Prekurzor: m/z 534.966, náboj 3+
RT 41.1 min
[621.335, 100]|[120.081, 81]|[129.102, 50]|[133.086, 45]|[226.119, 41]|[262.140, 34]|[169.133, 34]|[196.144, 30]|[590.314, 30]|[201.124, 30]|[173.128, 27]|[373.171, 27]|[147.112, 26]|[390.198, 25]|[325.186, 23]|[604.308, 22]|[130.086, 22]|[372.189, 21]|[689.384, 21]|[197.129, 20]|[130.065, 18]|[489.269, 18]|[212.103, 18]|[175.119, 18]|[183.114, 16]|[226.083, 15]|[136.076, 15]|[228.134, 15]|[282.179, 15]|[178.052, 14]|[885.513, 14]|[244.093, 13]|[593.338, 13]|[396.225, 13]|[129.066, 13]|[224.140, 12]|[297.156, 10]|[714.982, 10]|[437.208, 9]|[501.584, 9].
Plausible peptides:
1. APQPNLPPVVTVQDK (confidence 99%)
Modifications: none | Elemental formula: C72H119N19O22 | Share of listed intensity explained: 46% | Cleavages seen: 9 of 14 | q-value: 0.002 | Residues whose order the peaks leave open: A1-Q3, P4-L6, P8-V9
Fragment assignments: [(147.112, "y_1"), (262.140, "y_2"), (390.198, "y_3"), (489.269, "y_4"), (590.314, "y_5"), (689.384, "y_6"), (885.513, "y_8"), (297.156, "b_3"), (621.335, "b_6"), (129.102, "y_1-18"), (130.086, "y_1-17"), (372.189, "y_3-18"), (373.171, "y_3-17"), (604.308, "b_6-17"), (593.338, "a_6"), (325.186, "internal PNL")]

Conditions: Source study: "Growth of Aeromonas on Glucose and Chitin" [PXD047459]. The study's record names Aeromonas bestiarum and Aeromonas rivuli. Recorded for this sample: strain: DSM 13956; material: culture supernatant (secretome); medium: M9 minimal medium with amorphous chitin 0.5 g/L. The protease here was trypsin. MS2 spectra: HCD, acquired on Q Exactive HF.